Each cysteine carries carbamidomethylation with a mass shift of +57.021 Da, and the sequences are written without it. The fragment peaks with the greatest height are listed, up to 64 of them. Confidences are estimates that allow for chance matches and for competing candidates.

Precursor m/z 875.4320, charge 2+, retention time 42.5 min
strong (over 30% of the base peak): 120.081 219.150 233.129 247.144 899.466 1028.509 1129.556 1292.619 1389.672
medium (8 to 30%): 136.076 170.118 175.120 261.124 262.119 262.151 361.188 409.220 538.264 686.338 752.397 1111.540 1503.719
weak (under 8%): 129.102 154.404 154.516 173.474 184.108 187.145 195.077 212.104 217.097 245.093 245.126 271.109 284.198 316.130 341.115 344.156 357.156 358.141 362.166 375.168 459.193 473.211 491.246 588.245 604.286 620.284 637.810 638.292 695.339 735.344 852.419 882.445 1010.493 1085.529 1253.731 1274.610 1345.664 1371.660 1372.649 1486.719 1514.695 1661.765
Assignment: VFNPYTEFK[+86.0368]EFSR, good, 90%
Modified residues: hydroxyisobutyrylation on K9
Calculated mass: 1748.8410 Da
Precursor mass error: +4.8 ppm
Intensity explained: 85%
Cleavages seen: 11 of 12
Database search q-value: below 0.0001
Protein: EF-hand domain-containing protein D2 (Efhd2, Q9D8Y0)
Position in protein: 79-91
Neutral mass: 1748.849 Da
Order taken from the database: V1-F2
Labelled peaks:
120.08,immonium F
136.08,immonium Y
175.12,y1
184.11,internal-NP-CO
212.10,internal-NP
219.15,a2
233.13,internal-PY-CO
245.13,y2-NH3
247.14,b2
261.12,internal-PY
262.12,internal-FN
262.15,y2
361.19,b3
375.17,internal-NPY
409.22,y3
538.26,y4
637.81,y9-H2O^2
686.34,y10-H2O^2
695.34,y10^2
752.40,y5
852.42,internal-PYTEFK[+86.0368]
882.45,y6-NH3
899.47,y6
1010.49,y7-H2O
1028.51,y7
1111.54,y8-H2O
1129.56,y8
1274.61,y9-H2O
1292.62,y9
1371.66,y10-H2O
1372.65,y10-NH3
1389.67,y10
1503.72,y11

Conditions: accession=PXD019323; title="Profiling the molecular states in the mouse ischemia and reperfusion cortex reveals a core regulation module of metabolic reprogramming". Source organism: Mus musculus. Proteolytic enzyme: trypsin. Instrument = Q Exactive Plus; fragmentation = HCD.